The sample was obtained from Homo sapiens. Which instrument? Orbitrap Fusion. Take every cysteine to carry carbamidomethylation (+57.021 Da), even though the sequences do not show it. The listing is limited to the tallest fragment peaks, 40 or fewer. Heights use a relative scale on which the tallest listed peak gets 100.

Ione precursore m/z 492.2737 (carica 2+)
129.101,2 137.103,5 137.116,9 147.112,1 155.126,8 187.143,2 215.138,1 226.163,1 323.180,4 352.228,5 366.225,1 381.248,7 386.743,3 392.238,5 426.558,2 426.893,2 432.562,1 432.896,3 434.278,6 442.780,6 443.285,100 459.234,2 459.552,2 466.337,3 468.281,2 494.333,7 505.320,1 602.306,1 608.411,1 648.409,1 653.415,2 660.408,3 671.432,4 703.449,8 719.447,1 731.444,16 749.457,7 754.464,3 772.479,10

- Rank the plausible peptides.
  LTR[Label:13C(6)15N(4)]IPS[Phospho]AK[Label:13C(6)15N(2)] (99%)

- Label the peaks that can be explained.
  155.126 [y1], 226.163 [y2], 215.138 [b2], 381.248 [b3], 494.333 [b4], 137.116 [y1-H2O], 392.238 [y4-H3PO4], 505.320 [y5-H3PO4], 671.432 [y6-H3PO4], 772.479 [y7-H3PO4], 386.743 [y7-H3PO4++], 660.408 [b6-H3PO4], 731.444 [b7-H3PO4], 366.225 [b7-H3PO4++], 187.143 [a2], 466.337 [a4], 443.285 [prec-H3PO4++]